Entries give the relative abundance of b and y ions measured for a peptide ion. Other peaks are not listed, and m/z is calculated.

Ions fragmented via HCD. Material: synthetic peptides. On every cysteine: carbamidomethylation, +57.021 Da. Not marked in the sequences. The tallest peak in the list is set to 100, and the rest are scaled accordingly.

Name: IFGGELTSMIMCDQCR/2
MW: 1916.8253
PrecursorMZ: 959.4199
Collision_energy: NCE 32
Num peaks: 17
175.119 13 y1
261.160 16 b2
318.181 5 b3
463.208 36 y3
504.245 20 b5
578.235 13 y4
617.329 4 b6
738.266 38 y5
869.306 90 y6
982.390 65 y7
1113.431 44 y8
1200.463 98 y9
1301.510 100 y10
1414.595 35 y11
1543.637 5 y12
1600.659 10 y13
1657.680 23 y14

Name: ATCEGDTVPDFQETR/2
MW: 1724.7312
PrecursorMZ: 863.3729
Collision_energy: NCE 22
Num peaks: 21
175.119 1 y1
276.167 1 y2
333.123 1 b3
405.209 2 y3
519.187 1 b5
533.268 3 y4
634.214 6 b6
680.336 3 y5
735.261 6 b7
777.330 8 y13^2
795.363 2 y6
827.854 1 y14^2
834.330 34 b8
892.416 100 y7
991.484 10 y8
1092.532 7 y9
1193.478 1 b11
1207.559 3 y10
1264.580 7 y11
1321.536 1 b12
1393.623 2 y12

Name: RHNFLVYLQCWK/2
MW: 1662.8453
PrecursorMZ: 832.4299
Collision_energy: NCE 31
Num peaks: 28
147.113 29 y1
294.167 8 b2
333.192 79 y2
384.219 20 b6^2
408.210 6 b3
465.751 45 b7^2
493.223 89 y3
522.293 17 b8^2
555.279 13 b4
586.322 29 b9^2
621.281 26 y4
666.338 28 b10^2
668.363 33 b5
734.365 30 y5
754.379 6 y11^2
759.377 6 b11^2
767.431 100 b6
897.429 49 y6
930.494 66 b7
996.497 12 y7
1043.578 70 b8
1109.581 6 y8
1171.637 85 b9
1256.650 4 y9
1331.668 46 b10
1370.693 5 y10
1507.751 7 y11
1517.747 12 b11

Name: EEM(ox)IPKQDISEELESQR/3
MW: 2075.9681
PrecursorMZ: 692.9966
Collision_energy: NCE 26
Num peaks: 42
175.119 10 y1
259.092 14 b2
260.130 1 y4^2
303.178 8 y2
316.672 5 y5^2
381.193 1 y6^2
390.210 54 y3
406.128 31 b3
436.713 3 b7^2
445.714 2 y7^2
489.230 5 y8^2
494.226 10 b8^2
519.212 13 b4
519.252 89 y4
545.772 1 y9^2
550.768 3 b9^2
594.284 5 b10^2
616.265 2 b5
632.336 81 y5
658.806 5 b11^2
667.315 2 y11^2
723.327 10 b12^2
731.363 10 y12^2
744.360 4 b6
761.379 73 y6
779.889 90 y13^2
836.431 12 y14^2
872.418 7 b7
890.421 46 y7
909.949 14 y15^2
974.470 2 y16^2
977.453 100 y8
987.445 24 b8
1090.537 6 y9
1100.529 8 b9
1187.561 4 b10
1205.564 8 y10
1316.604 6 b11
1333.623 6 y11
1445.646 3 b12
1558.730 1 b13
1558.771 1 y13

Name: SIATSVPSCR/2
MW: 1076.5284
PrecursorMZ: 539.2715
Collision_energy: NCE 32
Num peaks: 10
175.119 19 y1
201.123 43 b2
272.160 14 b3
373.208 4 b4
422.182 3 y3
519.234 100 y4
618.303 17 y5
705.335 40 y6
806.383 39 y7
877.420 77 y8